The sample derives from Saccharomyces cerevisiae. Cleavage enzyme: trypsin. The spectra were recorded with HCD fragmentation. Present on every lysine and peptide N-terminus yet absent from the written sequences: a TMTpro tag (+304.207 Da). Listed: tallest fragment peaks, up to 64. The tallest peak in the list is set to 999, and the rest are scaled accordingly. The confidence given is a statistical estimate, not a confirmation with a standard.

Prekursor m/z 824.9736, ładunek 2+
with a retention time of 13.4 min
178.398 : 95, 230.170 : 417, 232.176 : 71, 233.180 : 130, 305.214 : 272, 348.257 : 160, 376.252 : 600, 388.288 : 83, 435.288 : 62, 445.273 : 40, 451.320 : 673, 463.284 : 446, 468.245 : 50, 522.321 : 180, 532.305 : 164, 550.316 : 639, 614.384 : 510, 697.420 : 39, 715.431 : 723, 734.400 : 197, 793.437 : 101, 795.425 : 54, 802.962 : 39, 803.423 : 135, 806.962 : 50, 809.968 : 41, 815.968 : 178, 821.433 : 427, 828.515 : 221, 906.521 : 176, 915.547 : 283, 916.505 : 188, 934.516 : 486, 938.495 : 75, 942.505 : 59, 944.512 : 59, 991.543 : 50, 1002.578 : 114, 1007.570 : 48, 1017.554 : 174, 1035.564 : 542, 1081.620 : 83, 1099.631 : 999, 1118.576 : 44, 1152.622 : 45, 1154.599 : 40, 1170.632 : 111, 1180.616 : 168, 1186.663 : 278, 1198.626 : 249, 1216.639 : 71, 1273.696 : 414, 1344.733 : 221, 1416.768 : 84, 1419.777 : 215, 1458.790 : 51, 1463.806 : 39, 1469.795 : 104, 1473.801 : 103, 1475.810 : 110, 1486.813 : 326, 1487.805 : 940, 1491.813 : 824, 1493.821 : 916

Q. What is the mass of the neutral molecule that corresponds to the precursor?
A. 1647.933 Da, from (m/z − 1.00728) × 2.

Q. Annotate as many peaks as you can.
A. 451.32 -> y1 +K; 614.38 -> y2 +Y; 715.43 -> y3 +T; 828.52 -> y4 +L; 915.55 -> y5 +S; 1002.58 -> y6 +S; 1099.63 -> y7 +P; 1186.66 -> y8 +S; 1273.70 -> y9 +S; 376.25 -> b1 +A; 463.28 -> b2 +S; 550.32 -> b3 +S; 734.40 -> b5 +PS; 821.43 -> b6 +S; 934.52 -> b7 +L; 1035.56 -> b8 +T; 1198.63 -> b9 +Y; 697.42 -> y3-18; 1081.62 -> y7-18; 445.27 -> b2-18; 532.31 -> b3-18; 803.42 -> b6-18; 916.51 -> b7-18; 1017.55 -> b8-18; 1180.62 -> b9-18; 348.26 -> a1; 435.29 -> a2; 522.32 -> a3; 793.44 -> a6; 906.52 -> a7; 1007.57 -> a8; 1170.63 -> a9; 815.97 -> precursor-18^2; 305.21 -> whole tag

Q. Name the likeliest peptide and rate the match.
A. ASSPSSLTYK (very high, 99%)